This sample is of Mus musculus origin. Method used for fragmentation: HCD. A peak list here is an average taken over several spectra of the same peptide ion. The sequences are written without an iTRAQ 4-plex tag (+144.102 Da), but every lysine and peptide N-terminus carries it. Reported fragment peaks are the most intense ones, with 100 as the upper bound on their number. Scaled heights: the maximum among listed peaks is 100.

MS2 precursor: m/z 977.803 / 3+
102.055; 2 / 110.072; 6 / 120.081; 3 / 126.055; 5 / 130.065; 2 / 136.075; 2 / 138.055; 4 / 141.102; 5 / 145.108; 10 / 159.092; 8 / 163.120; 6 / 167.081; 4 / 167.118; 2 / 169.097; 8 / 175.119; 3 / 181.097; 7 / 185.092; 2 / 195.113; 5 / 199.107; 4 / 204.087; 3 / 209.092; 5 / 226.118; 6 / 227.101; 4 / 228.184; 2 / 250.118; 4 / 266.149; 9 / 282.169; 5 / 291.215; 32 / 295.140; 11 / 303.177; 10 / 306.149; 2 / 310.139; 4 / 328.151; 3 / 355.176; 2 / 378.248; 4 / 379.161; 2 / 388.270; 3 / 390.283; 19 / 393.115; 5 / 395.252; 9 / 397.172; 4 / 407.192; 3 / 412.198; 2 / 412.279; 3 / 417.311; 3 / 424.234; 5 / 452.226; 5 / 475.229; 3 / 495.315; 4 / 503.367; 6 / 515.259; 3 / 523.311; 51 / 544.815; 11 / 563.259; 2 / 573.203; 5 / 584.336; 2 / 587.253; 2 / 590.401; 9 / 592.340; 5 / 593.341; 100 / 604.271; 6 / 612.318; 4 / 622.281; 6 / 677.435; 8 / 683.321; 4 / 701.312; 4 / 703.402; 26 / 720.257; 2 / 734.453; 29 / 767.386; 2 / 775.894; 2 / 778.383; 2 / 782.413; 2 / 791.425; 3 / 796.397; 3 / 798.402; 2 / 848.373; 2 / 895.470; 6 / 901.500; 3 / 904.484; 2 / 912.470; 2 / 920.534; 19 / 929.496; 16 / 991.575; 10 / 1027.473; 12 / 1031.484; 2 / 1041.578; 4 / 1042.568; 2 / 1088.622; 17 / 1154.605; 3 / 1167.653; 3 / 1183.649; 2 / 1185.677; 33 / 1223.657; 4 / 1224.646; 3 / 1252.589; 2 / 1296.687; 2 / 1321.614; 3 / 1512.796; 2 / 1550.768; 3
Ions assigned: 291.215 = y(1); 390.283 = y(2); 503.367 = y(3); 590.401 = y(4); 677.435 = y(5); 734.453 = y(6); 920.534 = y(7); 991.575 = y(8); 1088.622 = y(9); 544.815 = y(9)²⁺; 1185.677 = y(10); 593.341 = y(10)²⁺; 282.169 = b(1); 395.252 = b(2); 523.311 = b(3); 1027.473 = b(7); 1252.589 = b(9); 584.336 = y(10)-H2O²⁺; 791.425 = y(14)-H3PO4²⁺; 703.402 = b(5)-H3PO4; 929.496 = b(7)-H3PO4; 1154.605 = b(9)-H3PO4; 1321.614 = b(10)-H3PO4; 495.315 = a(3); 141.102 = int. PA-CO; 167.118 = int. PP-CO; 169.097 = int. PA; 181.097 = int. PT-H2O; 195.113 = int. PP; 199.107 = int. PT; 209.092 = int. PE-H2O; 226.118 = int. QP; 227.101 = int. PE; 266.149 = int. PPA; 310.139 = int. PTE-H2O; 328.151 = int. PTE; 355.176 = int. PAW; 393.115 = int. PQS[Phospho]; 412.198 = int. PAWG; 452.226 = int. PPAW; 720.257 = int. PQS[Phospho]PTE; 102.055 = immonium E; 110.072 = immonium H; 159.092 = immonium W; 145.108 = whole tag
Interpretation: HLQPT[Phospho]PEPQS[Phospho]PTEPPAWGSSIVK
Confidence: confident
Competing matches: -
Modifications: phosphorylation on T5 and phosphorylation on S10 | Calculated mass: 2930.3860 Da | Explained intensity: 74% | Protein match: DENN domain-containing protein 4C (Dennd4c, A6H8H2) | Location: 962-984 | Stretches of unproven order: P4-E7, P8-Q9, S10-E13